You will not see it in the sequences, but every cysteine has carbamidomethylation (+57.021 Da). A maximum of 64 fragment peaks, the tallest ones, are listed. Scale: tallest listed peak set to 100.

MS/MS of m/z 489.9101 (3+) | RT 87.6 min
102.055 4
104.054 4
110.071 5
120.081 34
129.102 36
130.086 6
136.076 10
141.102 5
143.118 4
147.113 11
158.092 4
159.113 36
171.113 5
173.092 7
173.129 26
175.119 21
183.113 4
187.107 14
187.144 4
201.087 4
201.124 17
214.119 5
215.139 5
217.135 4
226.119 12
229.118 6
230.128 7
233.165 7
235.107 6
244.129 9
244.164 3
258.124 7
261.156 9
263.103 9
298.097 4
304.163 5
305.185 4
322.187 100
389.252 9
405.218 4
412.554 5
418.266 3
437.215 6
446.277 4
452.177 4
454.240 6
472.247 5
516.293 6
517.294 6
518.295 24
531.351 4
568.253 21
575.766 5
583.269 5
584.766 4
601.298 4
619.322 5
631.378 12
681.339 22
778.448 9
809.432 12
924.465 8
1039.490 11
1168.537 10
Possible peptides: {"ISVEDDKIMDFR": "99%"}
Elemental formula: C63H102N16O22S | Mass error: +0.6 ppm | Specificity: one end was not made by the enzyme | Order not shown by the fragments: I1-S2
Interpreted peaks:
  175.12 y(1)
  322.19 y(2)
  437.22 y(3)
  568.25 y(4)
  681.34 y(5)
  809.43 y(6)
  405.22 y(6)^2
  924.47 y(7)
  1039.49 y(8)
  1168.54 y(9)
  584.77 y(9)^2
  201.12 b(2)
  158.09 y(1)-NH3
  575.77 y(9)-H2O^2
  183.11 b(2)-H2O
  173.13 a(2)
  159.11 internal SV-CO
  187.11 internal SV
  229.12 internal VE
  235.11 internal DF-CO
  244.13 internal DK
  263.10 internal DF
  102.06 imm E
  104.05 imm M
  120.08 imm F

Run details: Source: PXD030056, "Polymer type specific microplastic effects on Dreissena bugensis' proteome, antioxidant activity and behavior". The specimen is from Dreissena rostriformis bugensis. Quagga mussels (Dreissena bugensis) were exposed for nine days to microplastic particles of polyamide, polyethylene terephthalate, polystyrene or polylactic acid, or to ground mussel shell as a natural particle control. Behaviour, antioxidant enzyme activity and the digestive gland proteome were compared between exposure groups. Sample details: material: digestive gland. Proteolysis: trypsin. Mass spectrometer: Q Exactive HF-X.